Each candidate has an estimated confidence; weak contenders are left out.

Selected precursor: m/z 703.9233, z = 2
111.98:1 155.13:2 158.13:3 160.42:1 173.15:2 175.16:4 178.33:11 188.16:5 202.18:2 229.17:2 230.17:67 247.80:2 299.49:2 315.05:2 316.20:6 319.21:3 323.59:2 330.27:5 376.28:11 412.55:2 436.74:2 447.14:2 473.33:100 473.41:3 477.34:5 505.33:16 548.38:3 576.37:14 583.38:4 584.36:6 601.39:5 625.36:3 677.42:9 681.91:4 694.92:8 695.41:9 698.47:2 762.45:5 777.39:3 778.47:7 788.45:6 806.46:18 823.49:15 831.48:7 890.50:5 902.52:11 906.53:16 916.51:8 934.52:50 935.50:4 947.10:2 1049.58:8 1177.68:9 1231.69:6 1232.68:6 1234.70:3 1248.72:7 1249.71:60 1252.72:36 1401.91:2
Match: K[TMT6plex]FAETQPK[TMT6plex]
Chance of being right: 75%
Other candidates: [TMT6plex]-KFAETQPK[TMT6plex] - 10%
Protein match: Elongation factor 1-gamma (EEF1G, P26641)
Taxon: Homo sapiens
Precursor neutral mass: 1405.832 Da
Peak identities, taking the likeliest candidate: y1 376.28; y2 473.33; y3 601.39; y5 831.48; y6 902.52; y7 1049.58; b2 505.33; b3 576.37; b5 806.46; b6 934.52; y3-18 583.38; y3-17 584.36; b5-18 788.45; b6-18 916.51; a1 330.27; a2 477.34; a3 548.38; a5 778.47; a6 906.53; prec-18(2+) 694.92; prec-17(2+) 695.41; cleaved tag 230.17

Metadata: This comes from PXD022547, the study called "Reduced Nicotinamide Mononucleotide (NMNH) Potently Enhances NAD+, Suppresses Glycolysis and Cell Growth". The biological material was derived from Homo sapiens. Sample conditions: material: cultured cells. Protein digestion was performed with trypsin. Which instrument and fragmentation? Orbitrap Fusion Lumos and HCD.